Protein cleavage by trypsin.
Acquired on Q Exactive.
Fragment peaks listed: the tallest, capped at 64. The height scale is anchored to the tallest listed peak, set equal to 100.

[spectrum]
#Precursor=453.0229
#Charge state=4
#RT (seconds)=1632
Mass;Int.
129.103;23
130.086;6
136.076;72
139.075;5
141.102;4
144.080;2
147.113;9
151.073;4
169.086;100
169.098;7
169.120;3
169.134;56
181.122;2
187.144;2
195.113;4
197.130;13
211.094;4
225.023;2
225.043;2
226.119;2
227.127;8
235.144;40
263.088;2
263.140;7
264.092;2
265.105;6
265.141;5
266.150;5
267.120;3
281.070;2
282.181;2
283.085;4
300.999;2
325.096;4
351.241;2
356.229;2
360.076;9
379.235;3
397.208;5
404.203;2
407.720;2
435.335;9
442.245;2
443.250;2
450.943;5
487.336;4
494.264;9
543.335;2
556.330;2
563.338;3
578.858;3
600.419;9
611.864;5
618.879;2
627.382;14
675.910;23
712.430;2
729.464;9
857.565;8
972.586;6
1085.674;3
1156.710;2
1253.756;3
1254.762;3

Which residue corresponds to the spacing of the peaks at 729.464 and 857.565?
The gap amounts to 128.101; the matching residue is lysine (K) at residue mass 128.095.

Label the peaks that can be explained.
129.103 (y1-18), 130.086 (y1-17), 136.076 (imm. Y), 141.102 (internal PA-28), 147.113 (y1), 169.098 (internal PA), 169.134 (internal PV-28), 195.113 (internal PP), 197.130 (internal PV), 235.144 (a2), 263.140 (b2), 266.150 (internal PPA), 282.181 (internal PAI), 356.229 (y6-18^2), 379.235 (internal PPAI), 397.208 (internal PAID), 450.943 (y12^3), 487.336 (y4), 494.264 (internal PPAID), 543.335 (y9^2), 578.858 (y10^2), 600.419 (y5), 627.382 (y11^2), 675.910 (y12^2), 712.430 (y6-17), 729.464 (y6), 857.565 (y7), 972.586 (y8), 1085.674 (y9), 1156.710 (y10), 1253.756 (y11), 1254.762 (y11 M+1)

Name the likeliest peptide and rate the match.
VYPVPPAIDKEIARLK [very strong, 99%]

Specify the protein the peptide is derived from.
Adenosylhomocysteinase (ahcY, A0A0K2G8F8), residues 377 to 392.

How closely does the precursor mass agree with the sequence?
The calculated m/z equals 453.0213; accordingly, the error equals +3.6 ppm.

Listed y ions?
y1, y4, y5, y6, y7, y8, y9, y10, y11 and y12.

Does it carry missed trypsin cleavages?
Uncut after K10 and R14; total 2.